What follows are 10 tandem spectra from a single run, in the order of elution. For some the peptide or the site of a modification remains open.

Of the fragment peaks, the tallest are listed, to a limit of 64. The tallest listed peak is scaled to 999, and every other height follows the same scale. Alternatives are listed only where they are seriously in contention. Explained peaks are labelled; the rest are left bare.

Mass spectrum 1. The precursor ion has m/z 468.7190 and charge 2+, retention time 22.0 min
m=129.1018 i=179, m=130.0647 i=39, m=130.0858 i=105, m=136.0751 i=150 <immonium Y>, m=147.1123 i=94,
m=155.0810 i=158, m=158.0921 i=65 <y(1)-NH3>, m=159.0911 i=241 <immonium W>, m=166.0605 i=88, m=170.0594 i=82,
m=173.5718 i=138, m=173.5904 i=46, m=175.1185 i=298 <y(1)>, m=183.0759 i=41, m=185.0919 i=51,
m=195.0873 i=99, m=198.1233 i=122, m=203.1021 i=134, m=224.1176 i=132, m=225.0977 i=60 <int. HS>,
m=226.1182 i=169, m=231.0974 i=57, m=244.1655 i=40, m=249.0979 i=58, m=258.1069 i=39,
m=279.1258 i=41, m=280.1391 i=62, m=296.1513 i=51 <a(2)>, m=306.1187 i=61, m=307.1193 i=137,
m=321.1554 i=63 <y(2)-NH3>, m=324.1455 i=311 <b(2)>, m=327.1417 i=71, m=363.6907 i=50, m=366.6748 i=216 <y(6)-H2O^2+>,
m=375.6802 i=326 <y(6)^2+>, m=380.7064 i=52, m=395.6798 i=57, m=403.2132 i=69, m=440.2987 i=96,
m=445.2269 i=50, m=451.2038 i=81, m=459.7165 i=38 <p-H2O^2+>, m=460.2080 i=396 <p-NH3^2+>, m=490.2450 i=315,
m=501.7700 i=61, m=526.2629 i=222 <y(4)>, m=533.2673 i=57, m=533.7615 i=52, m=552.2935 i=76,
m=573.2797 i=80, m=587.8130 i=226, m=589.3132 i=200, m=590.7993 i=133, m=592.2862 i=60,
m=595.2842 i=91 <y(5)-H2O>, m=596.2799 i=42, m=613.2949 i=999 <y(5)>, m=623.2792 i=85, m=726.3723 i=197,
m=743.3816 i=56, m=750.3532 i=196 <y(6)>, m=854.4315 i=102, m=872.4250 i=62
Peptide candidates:
- WHSSTYR, probability 0.95

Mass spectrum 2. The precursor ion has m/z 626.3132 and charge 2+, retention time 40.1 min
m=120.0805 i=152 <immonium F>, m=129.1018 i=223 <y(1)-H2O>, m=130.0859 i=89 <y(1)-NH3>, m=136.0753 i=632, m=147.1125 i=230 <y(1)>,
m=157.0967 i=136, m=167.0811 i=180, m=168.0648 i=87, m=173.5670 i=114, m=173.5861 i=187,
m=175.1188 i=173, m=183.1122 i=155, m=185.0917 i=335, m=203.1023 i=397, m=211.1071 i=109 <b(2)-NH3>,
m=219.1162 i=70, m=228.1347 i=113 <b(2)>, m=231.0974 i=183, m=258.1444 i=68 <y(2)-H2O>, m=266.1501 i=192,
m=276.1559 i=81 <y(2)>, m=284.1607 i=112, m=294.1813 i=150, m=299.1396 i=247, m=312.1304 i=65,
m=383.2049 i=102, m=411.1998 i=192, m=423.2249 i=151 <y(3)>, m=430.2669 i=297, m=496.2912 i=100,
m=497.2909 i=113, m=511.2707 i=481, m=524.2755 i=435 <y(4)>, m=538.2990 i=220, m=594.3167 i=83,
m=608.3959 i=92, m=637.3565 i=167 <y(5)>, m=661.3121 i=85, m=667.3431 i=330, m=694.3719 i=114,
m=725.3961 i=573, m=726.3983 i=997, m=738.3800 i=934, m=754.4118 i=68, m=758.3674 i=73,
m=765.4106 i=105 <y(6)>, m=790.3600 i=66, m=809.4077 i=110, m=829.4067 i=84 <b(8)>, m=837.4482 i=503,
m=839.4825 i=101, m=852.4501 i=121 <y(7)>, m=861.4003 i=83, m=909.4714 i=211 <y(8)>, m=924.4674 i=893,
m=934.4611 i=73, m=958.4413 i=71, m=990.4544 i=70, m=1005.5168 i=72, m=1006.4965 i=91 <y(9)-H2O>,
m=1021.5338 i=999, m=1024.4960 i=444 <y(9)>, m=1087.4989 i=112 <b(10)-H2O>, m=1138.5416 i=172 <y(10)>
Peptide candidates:
- LNDGSQITFEK, probability 0.90

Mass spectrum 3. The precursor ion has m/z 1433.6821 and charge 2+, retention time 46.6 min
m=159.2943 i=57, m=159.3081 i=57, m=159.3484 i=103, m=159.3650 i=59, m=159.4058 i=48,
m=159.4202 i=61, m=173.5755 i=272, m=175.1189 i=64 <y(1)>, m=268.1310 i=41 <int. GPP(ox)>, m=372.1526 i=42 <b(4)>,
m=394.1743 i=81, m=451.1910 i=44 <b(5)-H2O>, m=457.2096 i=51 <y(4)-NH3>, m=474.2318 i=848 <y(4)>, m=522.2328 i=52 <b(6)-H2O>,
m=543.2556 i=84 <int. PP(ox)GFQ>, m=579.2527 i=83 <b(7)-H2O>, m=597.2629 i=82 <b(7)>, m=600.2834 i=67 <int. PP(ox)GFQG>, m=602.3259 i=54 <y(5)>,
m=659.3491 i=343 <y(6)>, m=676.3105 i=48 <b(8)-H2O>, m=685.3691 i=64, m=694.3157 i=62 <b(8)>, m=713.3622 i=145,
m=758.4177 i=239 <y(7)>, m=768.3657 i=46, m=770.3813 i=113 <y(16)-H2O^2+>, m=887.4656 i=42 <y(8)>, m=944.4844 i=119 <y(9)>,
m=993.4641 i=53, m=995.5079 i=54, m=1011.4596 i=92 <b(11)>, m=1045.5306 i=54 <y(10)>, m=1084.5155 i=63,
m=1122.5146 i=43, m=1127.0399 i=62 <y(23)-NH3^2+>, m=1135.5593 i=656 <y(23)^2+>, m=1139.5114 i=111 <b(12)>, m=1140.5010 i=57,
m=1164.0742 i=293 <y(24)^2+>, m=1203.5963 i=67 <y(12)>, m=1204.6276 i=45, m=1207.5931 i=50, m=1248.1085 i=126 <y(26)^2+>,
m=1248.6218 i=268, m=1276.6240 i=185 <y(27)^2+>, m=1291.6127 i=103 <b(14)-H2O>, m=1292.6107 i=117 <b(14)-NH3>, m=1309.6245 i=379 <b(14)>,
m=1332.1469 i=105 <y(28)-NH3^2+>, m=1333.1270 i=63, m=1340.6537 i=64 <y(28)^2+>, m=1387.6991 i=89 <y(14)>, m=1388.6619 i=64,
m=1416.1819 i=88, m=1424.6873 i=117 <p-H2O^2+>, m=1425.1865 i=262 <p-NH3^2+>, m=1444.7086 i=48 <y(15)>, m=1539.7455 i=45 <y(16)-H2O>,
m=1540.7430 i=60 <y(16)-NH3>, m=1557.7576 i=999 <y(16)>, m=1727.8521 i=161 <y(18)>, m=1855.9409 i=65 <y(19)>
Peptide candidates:
- GEQGPAGPP(ox)GFQGLP(ox)GPSGTTGEVGKP(ox)GER, probability 0.70
- something else, probability 0.30

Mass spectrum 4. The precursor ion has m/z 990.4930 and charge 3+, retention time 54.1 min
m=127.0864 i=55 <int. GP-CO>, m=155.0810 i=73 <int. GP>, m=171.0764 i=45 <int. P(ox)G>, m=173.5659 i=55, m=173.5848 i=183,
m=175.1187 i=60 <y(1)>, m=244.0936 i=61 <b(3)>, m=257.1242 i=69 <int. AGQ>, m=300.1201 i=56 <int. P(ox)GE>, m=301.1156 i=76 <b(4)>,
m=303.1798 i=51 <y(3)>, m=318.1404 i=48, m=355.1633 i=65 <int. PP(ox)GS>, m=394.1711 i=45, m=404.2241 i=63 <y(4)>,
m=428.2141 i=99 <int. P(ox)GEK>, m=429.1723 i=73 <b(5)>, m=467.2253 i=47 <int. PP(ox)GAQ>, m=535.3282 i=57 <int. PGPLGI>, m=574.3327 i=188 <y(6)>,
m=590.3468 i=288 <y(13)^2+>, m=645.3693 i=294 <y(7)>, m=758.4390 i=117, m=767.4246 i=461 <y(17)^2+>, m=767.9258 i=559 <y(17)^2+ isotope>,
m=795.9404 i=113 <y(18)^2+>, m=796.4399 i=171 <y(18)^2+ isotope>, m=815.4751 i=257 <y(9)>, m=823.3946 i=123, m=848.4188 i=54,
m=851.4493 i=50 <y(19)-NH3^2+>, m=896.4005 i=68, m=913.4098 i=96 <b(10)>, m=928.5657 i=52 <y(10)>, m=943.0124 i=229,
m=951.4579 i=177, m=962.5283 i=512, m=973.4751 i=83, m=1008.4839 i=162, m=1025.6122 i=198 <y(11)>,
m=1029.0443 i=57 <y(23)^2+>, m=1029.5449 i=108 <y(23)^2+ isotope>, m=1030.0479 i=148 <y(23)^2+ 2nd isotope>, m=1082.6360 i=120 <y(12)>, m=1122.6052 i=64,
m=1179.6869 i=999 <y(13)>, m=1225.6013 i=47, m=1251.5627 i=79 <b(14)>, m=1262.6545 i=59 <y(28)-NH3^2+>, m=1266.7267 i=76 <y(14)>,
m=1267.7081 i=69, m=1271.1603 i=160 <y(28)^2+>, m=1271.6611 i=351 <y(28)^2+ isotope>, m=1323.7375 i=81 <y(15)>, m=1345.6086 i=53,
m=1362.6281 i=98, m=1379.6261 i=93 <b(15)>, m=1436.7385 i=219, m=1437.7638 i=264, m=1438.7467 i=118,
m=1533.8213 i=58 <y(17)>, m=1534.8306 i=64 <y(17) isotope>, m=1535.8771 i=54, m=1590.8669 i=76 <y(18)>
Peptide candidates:
- GDAGQP(ox)GEKGPP(ox)GAQGPP(ox)GSPGPLGIAGLTGAR, probability 0.65
- something else, probability 0.35

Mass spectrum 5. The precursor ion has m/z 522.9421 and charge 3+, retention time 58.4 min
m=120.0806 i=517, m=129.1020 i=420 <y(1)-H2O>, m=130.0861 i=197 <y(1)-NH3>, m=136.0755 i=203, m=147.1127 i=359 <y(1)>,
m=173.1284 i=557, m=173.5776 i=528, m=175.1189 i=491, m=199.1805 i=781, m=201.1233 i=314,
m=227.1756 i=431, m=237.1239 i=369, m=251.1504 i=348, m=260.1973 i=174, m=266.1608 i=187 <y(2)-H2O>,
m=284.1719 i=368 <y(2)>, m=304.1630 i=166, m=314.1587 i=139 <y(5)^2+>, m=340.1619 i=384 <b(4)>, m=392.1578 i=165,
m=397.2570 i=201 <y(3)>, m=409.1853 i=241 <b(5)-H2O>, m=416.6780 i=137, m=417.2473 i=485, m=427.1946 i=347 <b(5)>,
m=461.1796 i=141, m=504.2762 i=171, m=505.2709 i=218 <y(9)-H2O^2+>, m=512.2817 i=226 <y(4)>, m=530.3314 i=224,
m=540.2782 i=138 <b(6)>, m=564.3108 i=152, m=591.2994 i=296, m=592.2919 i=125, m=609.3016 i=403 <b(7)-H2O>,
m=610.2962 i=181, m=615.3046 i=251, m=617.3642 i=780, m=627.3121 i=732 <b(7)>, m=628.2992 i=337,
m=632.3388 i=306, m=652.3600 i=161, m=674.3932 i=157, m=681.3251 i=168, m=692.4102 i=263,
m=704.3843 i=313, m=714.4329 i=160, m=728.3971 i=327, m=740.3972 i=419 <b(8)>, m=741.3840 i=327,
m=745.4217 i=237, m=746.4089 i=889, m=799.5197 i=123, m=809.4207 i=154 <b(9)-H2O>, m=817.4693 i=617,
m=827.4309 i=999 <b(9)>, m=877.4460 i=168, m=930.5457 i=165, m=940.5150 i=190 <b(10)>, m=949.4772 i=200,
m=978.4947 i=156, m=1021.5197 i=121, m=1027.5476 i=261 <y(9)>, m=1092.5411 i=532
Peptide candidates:
- PGGQSLSLSLDDLHK, probability 0.99

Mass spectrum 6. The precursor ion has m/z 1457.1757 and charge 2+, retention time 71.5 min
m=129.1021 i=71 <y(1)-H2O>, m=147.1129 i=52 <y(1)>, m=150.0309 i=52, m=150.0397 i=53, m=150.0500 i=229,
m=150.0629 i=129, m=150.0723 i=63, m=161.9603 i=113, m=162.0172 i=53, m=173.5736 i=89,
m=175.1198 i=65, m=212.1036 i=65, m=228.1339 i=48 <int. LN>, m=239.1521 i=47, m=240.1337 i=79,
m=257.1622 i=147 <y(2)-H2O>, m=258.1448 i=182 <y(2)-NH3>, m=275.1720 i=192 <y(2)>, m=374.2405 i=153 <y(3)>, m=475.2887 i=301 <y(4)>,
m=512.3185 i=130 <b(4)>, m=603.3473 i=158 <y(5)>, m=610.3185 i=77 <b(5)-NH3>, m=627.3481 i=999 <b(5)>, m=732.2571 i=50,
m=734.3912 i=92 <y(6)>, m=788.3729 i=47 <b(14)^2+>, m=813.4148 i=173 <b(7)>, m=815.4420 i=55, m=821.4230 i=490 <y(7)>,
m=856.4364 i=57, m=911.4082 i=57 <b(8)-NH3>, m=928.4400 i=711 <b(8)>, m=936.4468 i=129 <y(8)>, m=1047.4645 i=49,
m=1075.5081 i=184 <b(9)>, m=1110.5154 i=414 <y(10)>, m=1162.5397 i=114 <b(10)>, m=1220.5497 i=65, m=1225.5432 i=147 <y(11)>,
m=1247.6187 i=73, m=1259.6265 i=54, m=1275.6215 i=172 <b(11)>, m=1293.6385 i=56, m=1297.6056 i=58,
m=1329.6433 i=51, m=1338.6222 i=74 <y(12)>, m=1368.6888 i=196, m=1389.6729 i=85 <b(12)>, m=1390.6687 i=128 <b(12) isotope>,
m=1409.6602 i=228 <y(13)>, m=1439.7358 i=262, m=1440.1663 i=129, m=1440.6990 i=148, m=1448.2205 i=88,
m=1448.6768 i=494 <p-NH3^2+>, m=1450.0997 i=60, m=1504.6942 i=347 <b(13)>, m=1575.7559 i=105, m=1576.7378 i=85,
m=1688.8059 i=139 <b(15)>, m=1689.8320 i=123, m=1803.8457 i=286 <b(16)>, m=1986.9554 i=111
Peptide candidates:
- RLLEDGEDFSLNDALDSSN(deam)SMQTVQK, probability 0.99

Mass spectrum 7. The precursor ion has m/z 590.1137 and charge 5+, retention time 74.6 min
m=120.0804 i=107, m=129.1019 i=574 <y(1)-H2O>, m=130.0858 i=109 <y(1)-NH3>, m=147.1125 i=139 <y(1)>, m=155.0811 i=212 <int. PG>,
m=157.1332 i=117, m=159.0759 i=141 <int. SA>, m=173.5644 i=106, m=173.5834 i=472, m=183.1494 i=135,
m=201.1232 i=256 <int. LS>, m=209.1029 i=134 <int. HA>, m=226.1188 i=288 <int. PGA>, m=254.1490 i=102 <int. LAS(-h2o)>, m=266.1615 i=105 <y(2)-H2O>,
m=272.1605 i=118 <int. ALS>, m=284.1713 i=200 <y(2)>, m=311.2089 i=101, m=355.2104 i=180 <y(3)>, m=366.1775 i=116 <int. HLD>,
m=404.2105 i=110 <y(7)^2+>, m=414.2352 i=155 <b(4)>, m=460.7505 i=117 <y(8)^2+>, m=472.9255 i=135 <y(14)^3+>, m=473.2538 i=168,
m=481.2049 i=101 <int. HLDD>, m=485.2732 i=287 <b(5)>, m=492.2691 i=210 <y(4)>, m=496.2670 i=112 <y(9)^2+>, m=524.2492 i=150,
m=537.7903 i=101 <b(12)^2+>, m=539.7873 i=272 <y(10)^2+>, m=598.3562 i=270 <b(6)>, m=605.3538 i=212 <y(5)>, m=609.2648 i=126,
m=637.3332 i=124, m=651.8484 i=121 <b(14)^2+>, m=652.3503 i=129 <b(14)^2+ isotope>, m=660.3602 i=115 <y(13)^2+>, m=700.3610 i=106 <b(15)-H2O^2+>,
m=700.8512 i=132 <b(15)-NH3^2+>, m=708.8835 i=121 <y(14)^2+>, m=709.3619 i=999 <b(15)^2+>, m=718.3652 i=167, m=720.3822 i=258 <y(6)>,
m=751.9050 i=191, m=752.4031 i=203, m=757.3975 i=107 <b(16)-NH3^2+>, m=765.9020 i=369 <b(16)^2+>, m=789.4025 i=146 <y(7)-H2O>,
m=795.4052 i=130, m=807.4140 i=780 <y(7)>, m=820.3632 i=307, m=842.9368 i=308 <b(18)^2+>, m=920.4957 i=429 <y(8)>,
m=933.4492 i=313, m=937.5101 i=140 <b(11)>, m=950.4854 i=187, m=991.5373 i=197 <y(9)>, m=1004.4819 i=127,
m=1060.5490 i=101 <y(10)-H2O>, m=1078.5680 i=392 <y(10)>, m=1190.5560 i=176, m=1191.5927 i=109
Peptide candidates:
- KVADALAS(-h2o)AAGHLDDLPGALSALSDLHAHK, probability 0.70
- KVADALASAAGHLD(-h2o)DLPGALSALSDLHAHK, probability 0.05
- something else, probability 0.25

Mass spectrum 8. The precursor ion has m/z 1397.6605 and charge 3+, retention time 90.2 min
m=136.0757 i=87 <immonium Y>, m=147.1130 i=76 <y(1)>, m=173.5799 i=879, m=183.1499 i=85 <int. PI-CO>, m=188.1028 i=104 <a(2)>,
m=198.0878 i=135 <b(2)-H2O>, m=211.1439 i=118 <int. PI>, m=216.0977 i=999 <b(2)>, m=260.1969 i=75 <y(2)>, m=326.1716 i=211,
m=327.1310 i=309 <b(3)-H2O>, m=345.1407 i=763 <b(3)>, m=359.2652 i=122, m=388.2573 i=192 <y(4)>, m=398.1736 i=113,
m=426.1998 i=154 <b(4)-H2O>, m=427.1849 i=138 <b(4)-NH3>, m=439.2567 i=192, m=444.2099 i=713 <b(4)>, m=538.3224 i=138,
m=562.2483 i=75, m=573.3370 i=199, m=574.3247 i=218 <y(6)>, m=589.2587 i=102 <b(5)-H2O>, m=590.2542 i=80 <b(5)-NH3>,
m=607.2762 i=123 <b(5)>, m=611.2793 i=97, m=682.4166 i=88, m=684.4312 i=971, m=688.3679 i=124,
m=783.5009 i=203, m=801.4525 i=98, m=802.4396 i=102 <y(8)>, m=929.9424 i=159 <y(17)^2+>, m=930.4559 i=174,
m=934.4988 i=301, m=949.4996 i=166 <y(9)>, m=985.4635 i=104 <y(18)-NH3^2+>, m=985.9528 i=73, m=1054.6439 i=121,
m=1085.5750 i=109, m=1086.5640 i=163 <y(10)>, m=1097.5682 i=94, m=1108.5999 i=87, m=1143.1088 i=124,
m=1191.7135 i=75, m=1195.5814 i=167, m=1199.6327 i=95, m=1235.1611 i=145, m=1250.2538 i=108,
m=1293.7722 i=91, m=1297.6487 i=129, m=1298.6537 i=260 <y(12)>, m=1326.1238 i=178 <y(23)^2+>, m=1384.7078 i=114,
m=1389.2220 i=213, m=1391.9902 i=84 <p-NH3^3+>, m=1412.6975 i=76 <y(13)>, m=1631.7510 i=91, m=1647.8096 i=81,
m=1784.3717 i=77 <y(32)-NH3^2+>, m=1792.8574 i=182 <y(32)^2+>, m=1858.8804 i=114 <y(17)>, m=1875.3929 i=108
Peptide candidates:
- NTEVYPILSSALHDPQYFEQPDSFNPDHFLDAN(deam)GALK, probability 0.30
- something else, probability 0.70

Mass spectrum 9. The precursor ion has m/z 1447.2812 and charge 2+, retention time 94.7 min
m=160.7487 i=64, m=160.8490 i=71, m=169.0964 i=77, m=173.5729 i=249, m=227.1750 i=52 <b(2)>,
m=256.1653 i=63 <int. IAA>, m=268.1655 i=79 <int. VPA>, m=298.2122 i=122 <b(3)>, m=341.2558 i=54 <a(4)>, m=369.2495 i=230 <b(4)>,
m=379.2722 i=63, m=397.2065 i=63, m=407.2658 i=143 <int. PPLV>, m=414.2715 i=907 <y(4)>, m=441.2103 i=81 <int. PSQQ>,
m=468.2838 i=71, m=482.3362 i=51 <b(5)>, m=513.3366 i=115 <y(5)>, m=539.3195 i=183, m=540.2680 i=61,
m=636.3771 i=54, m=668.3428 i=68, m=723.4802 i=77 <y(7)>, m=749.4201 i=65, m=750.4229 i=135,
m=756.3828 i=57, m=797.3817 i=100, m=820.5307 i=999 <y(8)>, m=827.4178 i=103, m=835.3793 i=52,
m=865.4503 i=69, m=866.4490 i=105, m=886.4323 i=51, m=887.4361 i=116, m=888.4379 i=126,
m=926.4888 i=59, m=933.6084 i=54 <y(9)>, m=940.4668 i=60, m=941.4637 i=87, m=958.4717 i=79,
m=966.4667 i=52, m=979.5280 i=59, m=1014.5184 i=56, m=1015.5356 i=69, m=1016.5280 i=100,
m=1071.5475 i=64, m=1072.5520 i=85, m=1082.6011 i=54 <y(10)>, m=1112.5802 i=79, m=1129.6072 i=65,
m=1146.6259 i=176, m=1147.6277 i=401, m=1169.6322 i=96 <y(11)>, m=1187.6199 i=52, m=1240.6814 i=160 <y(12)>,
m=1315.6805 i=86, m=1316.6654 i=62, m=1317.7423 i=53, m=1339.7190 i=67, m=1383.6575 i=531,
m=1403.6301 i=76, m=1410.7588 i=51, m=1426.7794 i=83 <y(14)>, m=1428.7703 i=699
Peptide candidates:
- LIAALSTPSQQVQESVASC(mmts)LPPLVPAVK isolated at M+1, probability 0.85
- something else, probability 0.15

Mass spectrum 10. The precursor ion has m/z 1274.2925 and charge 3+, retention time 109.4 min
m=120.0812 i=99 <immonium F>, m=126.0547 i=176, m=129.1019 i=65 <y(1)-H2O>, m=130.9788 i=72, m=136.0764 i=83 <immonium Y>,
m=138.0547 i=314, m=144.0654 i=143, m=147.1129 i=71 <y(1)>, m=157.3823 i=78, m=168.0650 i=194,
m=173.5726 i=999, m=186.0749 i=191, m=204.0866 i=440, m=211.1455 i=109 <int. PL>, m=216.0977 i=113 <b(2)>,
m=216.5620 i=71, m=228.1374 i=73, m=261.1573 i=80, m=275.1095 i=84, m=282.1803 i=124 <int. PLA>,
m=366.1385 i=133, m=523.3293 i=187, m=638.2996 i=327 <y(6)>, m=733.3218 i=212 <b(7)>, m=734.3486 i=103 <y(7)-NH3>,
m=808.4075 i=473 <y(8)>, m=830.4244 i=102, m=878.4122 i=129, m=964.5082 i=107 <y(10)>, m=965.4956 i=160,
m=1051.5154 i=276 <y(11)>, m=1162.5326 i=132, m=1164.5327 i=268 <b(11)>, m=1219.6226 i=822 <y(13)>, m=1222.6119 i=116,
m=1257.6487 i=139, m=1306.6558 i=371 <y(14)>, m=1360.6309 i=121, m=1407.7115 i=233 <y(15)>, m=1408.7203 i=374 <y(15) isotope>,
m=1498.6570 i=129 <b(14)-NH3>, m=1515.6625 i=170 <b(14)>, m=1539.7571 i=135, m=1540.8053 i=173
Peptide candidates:
- SQAPEGYFGNIYSTPLALQMLMTSPASGVGLGTAC(mmts)IK isolated at M+1, probability 0.90

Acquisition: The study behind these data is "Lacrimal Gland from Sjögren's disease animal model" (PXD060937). This one is from Mus musculus. Experimental condition: material: lacrimal gland; strain: BALB/c; health: healthy control; time: 38 weeks of age; extract: urea lysate, S-Trap tryptic digest. The digestion used trypsin. Peptides were fragmented with HCD and the spectra were recorded on Orbitrap Fusion ETD.